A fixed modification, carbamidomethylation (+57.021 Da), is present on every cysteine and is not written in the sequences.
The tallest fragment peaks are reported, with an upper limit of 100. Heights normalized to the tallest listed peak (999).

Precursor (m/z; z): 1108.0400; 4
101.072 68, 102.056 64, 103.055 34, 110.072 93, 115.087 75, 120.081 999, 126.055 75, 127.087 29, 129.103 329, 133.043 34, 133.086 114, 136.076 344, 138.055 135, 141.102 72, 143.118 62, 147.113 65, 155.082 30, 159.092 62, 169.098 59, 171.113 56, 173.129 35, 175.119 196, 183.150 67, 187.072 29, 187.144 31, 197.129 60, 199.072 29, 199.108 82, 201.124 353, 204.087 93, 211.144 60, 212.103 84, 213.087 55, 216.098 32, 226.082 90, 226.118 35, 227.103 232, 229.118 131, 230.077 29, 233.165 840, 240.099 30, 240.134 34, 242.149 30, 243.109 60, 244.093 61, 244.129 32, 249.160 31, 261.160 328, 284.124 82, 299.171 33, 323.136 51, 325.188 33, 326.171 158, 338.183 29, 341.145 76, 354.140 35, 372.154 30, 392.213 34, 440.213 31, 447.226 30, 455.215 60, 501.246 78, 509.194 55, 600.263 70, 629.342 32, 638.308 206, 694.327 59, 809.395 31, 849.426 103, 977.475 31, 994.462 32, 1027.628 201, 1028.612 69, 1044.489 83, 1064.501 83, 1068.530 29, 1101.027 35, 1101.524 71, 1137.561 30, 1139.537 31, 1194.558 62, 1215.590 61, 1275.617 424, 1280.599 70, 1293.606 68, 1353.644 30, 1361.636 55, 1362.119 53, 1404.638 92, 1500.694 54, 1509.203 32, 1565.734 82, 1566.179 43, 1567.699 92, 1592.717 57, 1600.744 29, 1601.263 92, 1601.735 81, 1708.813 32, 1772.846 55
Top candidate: FIADGGPEVETIALQNNRENQAFSFLYEPNSQGYKYYR (prob. 0.90)
Elemental formula: C200H290N52O63
Calculated monoisotopic mass: 4428.1087 Da
Mass error: +5.0 ppm
Intensity explained: 62%
Protein: SURP and G-patch domain-containing protein 1 (SUGP1, Q8IWZ8)
Residues: 273-310
Precursor neutral mass: 4428.131 Da
Annotated peaks: 175.119 y_1 +R | 338.183 y_2 +Y | 501.246 y_3 +Y | 629.342 y_4 +K | 849.426 y_6 +GY | 977.475 y_7 +Q | 1064.501 y_8 +S | 1275.617 y_10 +PN | 638.308 y_10²⁺ | 1404.638 y_11 +E | 1567.699 y_12 +Y | 1600.744 y_26²⁺ | 261.160 b_2 +FI | 447.226 b_4 +AD | 694.327 y_11-NH3²⁺ | 233.165 a_2 | 127.087 internal GP-CO | 155.082 internal GP | 187.072 internal AD | 199.108 internal PE-CO | 201.124 internal EV-CO | 212.103 internal PN | 216.098 internal SQ | 226.082 internal EN-H2O | 227.103 internal PE | 229.118 internal EV | 230.077 internal DGG | 242.149 internal LQ | 243.109 internal QN | 244.093 internal EN | 284.124 internal GPE | 323.136 internal EPN-H2O | 326.171 internal PEV | 341.145 internal EPN | 354.140 internal ENQ-H2O | 372.154 internal ENQ | 455.215 internal PEVE | 101.072 imm Q | 102.056 imm E | 120.081 imm F | 136.076 imm Y

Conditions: The sample derives from Homo sapiens. Conditions of this sample: material: peripheral blood mononuclear cells; treatment: untreated control; extract: nuclear proteins; method: Q Exactive LC-MS/MS. Proteins were cut into peptides with trypsin. Acquired with HCD fragmentation.